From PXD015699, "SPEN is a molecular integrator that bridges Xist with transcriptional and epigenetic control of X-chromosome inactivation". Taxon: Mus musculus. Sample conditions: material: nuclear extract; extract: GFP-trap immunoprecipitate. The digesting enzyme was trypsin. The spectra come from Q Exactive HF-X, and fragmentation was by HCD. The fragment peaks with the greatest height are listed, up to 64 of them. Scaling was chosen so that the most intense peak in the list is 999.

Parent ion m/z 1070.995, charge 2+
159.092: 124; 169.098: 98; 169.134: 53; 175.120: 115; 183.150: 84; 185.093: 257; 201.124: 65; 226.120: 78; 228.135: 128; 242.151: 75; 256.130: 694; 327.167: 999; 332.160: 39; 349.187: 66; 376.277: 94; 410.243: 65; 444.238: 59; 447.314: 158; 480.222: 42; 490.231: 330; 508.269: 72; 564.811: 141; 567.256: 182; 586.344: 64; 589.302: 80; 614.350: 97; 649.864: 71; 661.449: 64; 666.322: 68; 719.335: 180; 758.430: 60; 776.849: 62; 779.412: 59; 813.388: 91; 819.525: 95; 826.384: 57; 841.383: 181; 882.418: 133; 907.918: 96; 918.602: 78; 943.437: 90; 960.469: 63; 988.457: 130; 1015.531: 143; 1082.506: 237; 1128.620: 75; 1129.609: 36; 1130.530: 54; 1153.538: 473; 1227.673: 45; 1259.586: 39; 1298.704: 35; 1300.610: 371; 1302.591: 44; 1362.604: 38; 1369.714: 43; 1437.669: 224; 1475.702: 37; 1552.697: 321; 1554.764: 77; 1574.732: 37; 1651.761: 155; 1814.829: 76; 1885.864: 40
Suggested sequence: [+42.0106]-AAAAYVDHFAAECLVSMSSR [very strong]
Mods: acetylation on the N-terminus; Theoretical neutral mass: 2139.9718 Da; Intensity explained: 72%; Observed mass: 2139.975 Da; Residues the ladder does not order: A1-A2
Peak assignments: 175.120 -> y1, 185.093 -> b2, 228.135 -> a3, 256.130 -> b3, 327.167 -> b4, 332.160 -> y3-NH3, 349.187 -> y3, 480.222 -> y4, 490.231 -> b5, 567.256 -> y5, 589.302 -> b6, 666.322 -> y6, 719.335 -> y13²⁺, 776.849 -> y14²⁺, 779.412 -> y7, 813.388 -> a8, 826.384 -> y15²⁺, 841.383 -> b8, 882.418 -> y8, 907.918 -> y16²⁺, 943.437 -> y17²⁺, 988.457 -> b9, 1082.506 -> y10, 1130.530 -> b11, 1153.538 -> y11, 1259.586 -> b12, 1300.610 -> y12, 1437.669 -> y13, 1552.697 -> y14, 1574.732 -> b15, 1651.761 -> y15, 1814.829 -> y16, 1885.864 -> y17